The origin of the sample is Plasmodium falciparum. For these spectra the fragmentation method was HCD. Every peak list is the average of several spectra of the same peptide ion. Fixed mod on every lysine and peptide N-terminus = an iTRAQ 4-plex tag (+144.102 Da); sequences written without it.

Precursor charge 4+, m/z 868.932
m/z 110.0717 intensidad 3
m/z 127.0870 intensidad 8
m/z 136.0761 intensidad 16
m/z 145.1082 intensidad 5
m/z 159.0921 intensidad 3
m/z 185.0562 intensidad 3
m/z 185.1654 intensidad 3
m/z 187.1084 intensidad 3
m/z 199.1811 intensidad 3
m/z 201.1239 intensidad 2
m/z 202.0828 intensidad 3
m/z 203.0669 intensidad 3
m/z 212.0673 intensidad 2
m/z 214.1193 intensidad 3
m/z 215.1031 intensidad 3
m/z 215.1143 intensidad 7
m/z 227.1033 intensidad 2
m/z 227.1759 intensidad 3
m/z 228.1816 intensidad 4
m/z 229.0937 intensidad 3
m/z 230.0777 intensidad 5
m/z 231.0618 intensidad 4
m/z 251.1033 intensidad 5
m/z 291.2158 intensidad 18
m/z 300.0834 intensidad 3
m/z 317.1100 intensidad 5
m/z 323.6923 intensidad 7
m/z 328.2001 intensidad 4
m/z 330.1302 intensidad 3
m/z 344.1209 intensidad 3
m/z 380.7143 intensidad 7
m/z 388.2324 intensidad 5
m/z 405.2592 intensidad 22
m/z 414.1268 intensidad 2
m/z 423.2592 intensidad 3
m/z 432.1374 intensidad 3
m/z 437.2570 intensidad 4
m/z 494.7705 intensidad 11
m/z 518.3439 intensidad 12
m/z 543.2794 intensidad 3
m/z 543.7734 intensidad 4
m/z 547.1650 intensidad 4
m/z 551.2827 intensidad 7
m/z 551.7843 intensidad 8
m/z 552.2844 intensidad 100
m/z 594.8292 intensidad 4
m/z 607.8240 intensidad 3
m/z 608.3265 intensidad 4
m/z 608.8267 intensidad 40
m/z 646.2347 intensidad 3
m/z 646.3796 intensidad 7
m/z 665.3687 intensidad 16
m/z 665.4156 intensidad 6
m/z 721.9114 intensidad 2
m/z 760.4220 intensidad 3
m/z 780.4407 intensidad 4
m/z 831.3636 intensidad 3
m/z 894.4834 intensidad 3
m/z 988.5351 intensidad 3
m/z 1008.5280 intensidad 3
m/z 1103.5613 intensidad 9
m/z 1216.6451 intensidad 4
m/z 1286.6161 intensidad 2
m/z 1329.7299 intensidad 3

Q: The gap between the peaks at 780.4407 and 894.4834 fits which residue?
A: Gap 114.0427: asparagine (N), residue mass 114.0429.

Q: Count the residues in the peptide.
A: Peptide length = 26 residues.

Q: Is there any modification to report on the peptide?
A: No, none to report.

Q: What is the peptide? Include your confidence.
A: KNDNIDDILIVDDSNDVDYNNDFLNK
Probability correct: 0.99

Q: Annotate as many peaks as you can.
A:
552.28 b7++
608.83 b8++
405.26 y2
291.22 y1
665.37 b9++
136.08 imm(Y)
518.34 y3
494.77 b6++
1103.56 b7
323.69 b3++
380.71 b4++
646.38 b3
665.42 y4
145.11 intact tag
388.23 y2-NH3
230.08 internal ND
317.11 internal DSN
1216.65 b8
543.77 b7-NH3++
437.26 b5++
780.44 y5
231.06 internal DD
330.13 internal VDD
215.10 internal VD
543.28 b7-H2O++
202.08 internal SN
1329.73 b9
760.42 b4
894.48 y6
1008.53 y7
199.18 internal IL-CO
432.14 internal DDSN
227.18 internal IL
187.11 internal VD-CO
344.12 internal NDN
988.54 b6
185.06 internal DS-H2O
203.07 internal DS
229.09 internal NN
721.91 b10++
1286.62 y9

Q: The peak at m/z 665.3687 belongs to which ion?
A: That peak, m/z 665.3687, is b9++: the first 9 residues (KNDNIDDIL), charge 2+.

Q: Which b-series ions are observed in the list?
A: b3, b4, b5, b6, b7, b8, b9 and b10.

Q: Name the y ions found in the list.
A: y1, y2, y3, y4, y5, y6, y7 and y9.